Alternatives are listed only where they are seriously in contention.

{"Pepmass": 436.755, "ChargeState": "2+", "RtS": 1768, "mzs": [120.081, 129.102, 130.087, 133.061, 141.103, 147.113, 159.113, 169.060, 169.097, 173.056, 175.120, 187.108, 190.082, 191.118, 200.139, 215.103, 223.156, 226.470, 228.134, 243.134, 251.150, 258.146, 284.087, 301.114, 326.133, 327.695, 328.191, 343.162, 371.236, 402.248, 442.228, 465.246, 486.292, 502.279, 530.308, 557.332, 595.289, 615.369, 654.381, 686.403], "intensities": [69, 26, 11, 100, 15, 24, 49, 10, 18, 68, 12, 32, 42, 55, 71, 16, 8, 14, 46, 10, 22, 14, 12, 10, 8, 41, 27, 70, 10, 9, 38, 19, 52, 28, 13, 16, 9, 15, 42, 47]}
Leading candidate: SVALMVPR
Confidence: 0.98
PTMs: none; Molecular formula: C38H69N11O10S; Monoisotopic mass: 871.4950 Da; Share of listed intensity explained: 20%; Bond coverage: 5 of 7; Measured neutral mass: 871.495 Da; Order not shown by the fragments: S1-V2, V6-P7
Assignments: 159.113 = a2 | 169.097 = b2-H2O | 175.120 = y1 | 187.108 = b2 | 243.134 = y4-NH3++ | 258.146 = b3 | 371.236 = b4 | 502.279 = b5 | 615.369 = y5 | 686.403 = y6

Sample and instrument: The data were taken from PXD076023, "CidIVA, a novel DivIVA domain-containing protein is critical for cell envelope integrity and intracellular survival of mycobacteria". The sample: organism: Mycobacterium smegmatis; material: cell lysate immunoprecipitate; treatment: anti-FLAG pull-down; time: 12 h growth. Protein digestion was performed with trypsin. The fragmentation method was HCD, and the measurements were made on orbitrap.